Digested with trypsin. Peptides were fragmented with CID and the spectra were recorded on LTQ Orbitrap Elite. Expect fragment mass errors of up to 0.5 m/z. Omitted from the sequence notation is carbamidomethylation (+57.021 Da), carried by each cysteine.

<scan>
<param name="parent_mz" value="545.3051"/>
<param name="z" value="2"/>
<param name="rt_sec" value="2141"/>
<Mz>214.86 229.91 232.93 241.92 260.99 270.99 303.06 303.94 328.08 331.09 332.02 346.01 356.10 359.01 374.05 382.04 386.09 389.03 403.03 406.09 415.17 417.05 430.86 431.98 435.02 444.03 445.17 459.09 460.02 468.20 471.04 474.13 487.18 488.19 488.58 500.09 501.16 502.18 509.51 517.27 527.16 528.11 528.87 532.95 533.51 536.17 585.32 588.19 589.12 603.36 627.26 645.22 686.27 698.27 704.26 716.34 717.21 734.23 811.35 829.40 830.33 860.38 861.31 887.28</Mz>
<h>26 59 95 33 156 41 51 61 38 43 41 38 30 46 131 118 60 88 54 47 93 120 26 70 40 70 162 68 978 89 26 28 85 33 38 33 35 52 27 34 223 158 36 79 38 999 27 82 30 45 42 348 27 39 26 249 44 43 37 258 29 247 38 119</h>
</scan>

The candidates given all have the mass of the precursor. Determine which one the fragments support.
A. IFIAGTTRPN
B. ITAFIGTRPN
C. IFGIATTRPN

A

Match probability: 99%
Annotation: 229.91: y2, 232.93: a2, 260.99: b2, 356.10: b3-H2O, 374.05: b3, 386.09: y3, 415.17: y8++, 445.17: b4, 487.18: y4, 488.19: y4 iso1, 502.18: b5, 536.17: precursor-H2O++, 585.32: b6-H2O, 588.19: y5, 589.12: y5 iso1, 603.36: b6, 627.26: y6-H2O, 645.22: y6, 686.27: b7-H2O, 698.27: y7-H2O, 704.26: b7, 716.34: y7, 717.21: y7 iso1, 811.35: y8-H2O, 829.40: y8, 830.33: y8 iso1, 860.38: b8, 861.31: b8 iso1